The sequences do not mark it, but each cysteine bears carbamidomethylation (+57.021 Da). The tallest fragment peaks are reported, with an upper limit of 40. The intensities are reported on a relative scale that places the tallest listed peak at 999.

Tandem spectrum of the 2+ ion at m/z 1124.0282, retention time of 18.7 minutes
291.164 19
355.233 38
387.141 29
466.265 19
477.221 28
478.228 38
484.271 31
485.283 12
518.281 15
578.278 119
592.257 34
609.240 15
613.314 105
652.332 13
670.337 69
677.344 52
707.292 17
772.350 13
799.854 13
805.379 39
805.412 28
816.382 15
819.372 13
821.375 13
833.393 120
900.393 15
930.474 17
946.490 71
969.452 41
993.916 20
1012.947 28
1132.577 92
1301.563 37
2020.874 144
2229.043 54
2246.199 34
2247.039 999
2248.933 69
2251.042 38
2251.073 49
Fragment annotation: y3 +GSK = 291.164 | y5 +GE = 477.221 | y6 +T = 578.278 | y7 +V = 677.344 | y9 +YE = 969.452 | y11 +W(diox)N = 1301.563 | y17 = 2020.874 | b3 +ILQ = 355.233 | b4 +E = 484.271 | b5 +E = 613.314 | b6 +G = 670.337 | b7 +Y = 833.393 | b8 +I = 946.490 | b4-H2O = 466.265 | b6-H2O = 652.332 | b7-NH3 = 816.382 | a7 = 805.412 | parent = 2247.039
Best match: ILQEEGYIW(diox)NYEVTGEGSK
Est. probability: 0.85
Competing matches: none of these - 0.15
Modified residues: dioxidation on W9; Intensity explained: 74%; From protein: Small ribosomal subunit protein uS8 (rpsH, B2UQM4); Protein's organism: Akkermansia muciniphila; Observed mass: 2246.042 Da

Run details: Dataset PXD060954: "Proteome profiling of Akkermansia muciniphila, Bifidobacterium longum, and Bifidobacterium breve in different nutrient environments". Source organism: Akkermansia muciniphila ATCC BAA-835. Sample conditions: strain: ATCC BAA-835; treatment: monoculture; medium: BHI base medium; material: cell pellet; time: 24 h. The proteins underwent trypsin digestion. The measurements were made on timsTOF Pro.